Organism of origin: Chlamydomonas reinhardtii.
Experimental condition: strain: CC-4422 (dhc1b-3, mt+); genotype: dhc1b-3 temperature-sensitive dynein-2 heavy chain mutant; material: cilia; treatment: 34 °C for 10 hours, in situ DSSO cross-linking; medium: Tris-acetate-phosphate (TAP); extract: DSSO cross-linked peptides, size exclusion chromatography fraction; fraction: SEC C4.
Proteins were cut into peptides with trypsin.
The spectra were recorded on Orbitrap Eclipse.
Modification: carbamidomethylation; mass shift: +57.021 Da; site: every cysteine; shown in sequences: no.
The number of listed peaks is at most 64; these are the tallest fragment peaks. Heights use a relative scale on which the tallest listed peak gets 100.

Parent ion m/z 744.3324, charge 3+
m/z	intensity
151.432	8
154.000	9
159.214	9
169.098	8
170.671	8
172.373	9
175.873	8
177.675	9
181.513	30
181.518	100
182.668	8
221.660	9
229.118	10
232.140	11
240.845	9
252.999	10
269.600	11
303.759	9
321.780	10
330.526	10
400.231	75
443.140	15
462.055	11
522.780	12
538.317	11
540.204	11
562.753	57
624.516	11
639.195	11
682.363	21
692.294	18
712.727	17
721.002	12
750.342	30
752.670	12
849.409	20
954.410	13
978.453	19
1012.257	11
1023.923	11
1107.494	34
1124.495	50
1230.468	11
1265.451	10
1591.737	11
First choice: ATHDDPIVEEPDDDGPQPAGR - 0.90
PTMs: none
Formula: C92H139N27O38
Mass error: -0.9 ppm
Intensity explained: 44%
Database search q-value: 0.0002
Protein: Uncharacterized protein (CHLRE_10g419000v5, A0A2K3D911)
Species: Chlamydomonas reinhardtii
Neutral mass: 2229.975 Da
Fragment annotation: 169.10 is internal PA; 229.12 is internal VE; 232.14 is y2; 400.23 is y4; 443.14 is internal PDDD; 540.20 is b5; 562.75 is y11²⁺; 682.36 is y7; 750.34 is b7; 849.41 is b8; 978.45 is b9; 1107.49 is b10; 1124.50 is y11